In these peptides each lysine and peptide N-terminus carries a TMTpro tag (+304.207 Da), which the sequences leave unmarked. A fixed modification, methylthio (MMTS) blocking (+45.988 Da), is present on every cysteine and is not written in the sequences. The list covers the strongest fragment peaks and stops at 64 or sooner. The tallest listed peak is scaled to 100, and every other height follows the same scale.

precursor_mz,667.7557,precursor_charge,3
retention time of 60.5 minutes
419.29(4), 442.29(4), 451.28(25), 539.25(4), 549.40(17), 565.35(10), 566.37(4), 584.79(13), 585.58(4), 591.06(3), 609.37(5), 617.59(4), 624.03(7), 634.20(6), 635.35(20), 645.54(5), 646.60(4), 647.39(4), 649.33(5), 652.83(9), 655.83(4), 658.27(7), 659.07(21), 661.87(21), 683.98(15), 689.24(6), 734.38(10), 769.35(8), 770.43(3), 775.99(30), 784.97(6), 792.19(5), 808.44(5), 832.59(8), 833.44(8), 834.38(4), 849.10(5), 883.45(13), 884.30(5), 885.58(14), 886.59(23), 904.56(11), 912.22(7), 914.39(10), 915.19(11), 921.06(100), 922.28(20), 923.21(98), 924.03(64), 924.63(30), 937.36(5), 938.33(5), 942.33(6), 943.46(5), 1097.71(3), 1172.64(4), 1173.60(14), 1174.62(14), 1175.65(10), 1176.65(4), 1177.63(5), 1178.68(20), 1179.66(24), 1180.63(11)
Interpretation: NTDVVATLKK (99%)
Mods: only the fixed ones
Chemical formula: C71[13C]21H160N16[15N]6O25
Calculated monoisotopic mass: 2000.2452 Da
Error: +0.1 ppm
Protein match: Hepatoma-derived growth factor-related protein 2 (HDGFL2, Q7Z4V5)
Protein's organism: Homo sapiens
Identified fragments:
ion	m/z
y1	451.28
y2	883.45
y4	1097.71
y4²⁺	549.40
y5²⁺	584.79
y7²⁺	683.98
y9²⁺	792.19
b1	419.29
b3	635.35
b4	734.38
b6	904.56
b9²⁺	775.99
b6-H2O	886.59
precursor-H2O³⁺	661.87
y2 isotope	884.30

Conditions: Sample species: Homo sapiens. Experimental condition: strain: neuroblastoma cell line expressing inducible ALK-BirA*; material: cells; extract: streptavidin pull-down of biotinylated proteins. The protease here was trypsin. Fragmentation: CID; instrument: Orbitrap Fusion Lumos. Fragments were measured at unit resolution, so match them within 0.5 m/z.